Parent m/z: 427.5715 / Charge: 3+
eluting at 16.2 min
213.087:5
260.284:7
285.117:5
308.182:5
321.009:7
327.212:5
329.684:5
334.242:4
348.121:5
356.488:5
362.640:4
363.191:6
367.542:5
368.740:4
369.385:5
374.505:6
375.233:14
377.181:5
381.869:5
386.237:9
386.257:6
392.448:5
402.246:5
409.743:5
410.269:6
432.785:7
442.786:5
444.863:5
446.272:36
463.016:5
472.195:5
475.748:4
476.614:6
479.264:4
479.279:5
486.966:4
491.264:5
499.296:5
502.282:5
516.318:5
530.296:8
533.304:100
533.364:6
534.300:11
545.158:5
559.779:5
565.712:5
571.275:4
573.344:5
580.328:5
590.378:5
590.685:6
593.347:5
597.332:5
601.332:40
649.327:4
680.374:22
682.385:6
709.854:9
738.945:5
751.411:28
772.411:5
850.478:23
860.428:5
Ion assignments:
y(3) 375.233
y(4) 446.272
y(5) 533.304
y(6) 680.374
y(7) 751.411
y(8) 850.478
y(12)²⁺ 597.332
b(6) 530.296
b(7) 601.332
b(4)-H2O 285.117
internal AFSA 377.181
internal SAKV 386.237
Top candidate: SGSAKVAFSAIRS
Certainty: 0.99
Modifications: none
Formula: C55H93N17O18
Calculated monoisotopic mass: 1279.6884 Da
Precursor error: +3.3 ppm
Backbone bonds with an ion: 7 of 12
Protein: Cerebellin-1 (Cbln1, Q9R171)
Observed mass: 1279.693 Da
Order not fixed by the main ion series: G2-K5, I11-S13

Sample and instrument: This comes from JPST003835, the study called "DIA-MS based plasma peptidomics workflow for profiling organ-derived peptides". Derived from Mus musculus. Sample details: material: cerebellum; extract: endogenous peptide extract. The peptides were measured without protease digestion. The data come from timsTOF HT.